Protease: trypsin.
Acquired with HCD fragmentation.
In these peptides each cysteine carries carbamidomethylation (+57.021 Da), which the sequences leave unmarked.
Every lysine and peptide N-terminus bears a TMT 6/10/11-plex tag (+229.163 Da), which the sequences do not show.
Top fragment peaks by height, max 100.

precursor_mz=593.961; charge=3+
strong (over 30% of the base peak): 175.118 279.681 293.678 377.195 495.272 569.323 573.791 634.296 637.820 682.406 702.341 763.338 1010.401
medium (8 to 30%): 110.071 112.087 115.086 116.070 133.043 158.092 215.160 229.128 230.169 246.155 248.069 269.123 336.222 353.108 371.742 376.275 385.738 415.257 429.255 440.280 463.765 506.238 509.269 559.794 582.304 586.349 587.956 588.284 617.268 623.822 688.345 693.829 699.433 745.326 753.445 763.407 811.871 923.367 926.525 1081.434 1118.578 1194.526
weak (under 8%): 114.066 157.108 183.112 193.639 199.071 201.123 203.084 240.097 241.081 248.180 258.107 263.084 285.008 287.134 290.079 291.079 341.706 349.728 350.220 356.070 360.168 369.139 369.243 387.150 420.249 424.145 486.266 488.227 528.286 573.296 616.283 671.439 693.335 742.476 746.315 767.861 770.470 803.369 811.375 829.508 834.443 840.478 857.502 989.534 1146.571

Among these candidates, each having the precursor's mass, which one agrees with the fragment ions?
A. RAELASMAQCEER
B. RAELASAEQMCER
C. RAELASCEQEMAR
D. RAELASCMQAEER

The peptide is RAELASCEQEMAR (C).

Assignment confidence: 99%
Marked peaks: 112.087 [Imm-R-NH3] | 133.043 [Imm-C(cam)] | 157.108 [y1-H2O] | 158.092 [y1-NH3] | 175.118 [y1] | 193.639 [b1++] | 203.084 [MA internal] | 229.128 [y2-NH3] | 230.169 [whole tag] | 240.097 [EQ-H2O internal] | 246.155 [y2] | 248.069 [SC internal] | 258.107 [EQ internal] | 290.079 [CE internal] | 293.678 [b3++] | 341.706 [b4-NH3++] | 350.220 [b4++] | 360.168 [y3-NH3] | 369.139 [EQE-H2O internal] | 377.195 [y3] | 385.738 [b5++] | 387.150 [EQE internal] | 420.249 [b6-H2O++] | 429.255 [b6++] | 440.280 [b2-NH3] | 488.227 [y4-H2O] | 506.238 [y4] | 509.269 [b7++] | 569.323 [b3-NH3] | 573.791 [b8++] | 586.349 [b3] | 587.956 [p-H2O+++] | 588.284 [p-NH3+++] | 616.283 [y5-H2O] | 617.268 [y5-NH3] | 634.296 [y5] | 637.820 [b9++] | 671.439 [a4] | 682.406 [b4-NH3] | 693.335 [b10-H2O++] | 693.829 [b10-NH3++] | 699.433 [b4] | 702.341 [b10++] | 742.476 [a5] | 745.326 [y6-H2O] | 746.315 [y6-NH3] | 753.445 [b5-NH3] | 763.338 [y6] | 767.861 [b11++] | 770.470 [b5] | 829.508 [a6] | 840.478 [b6-NH3] | 857.502 [b6] | 923.367 [y7] | 1010.401 [y8] | 1081.434 [y9] | 1118.578 [a8] | 1146.571 [b8] | 1194.526 [y10]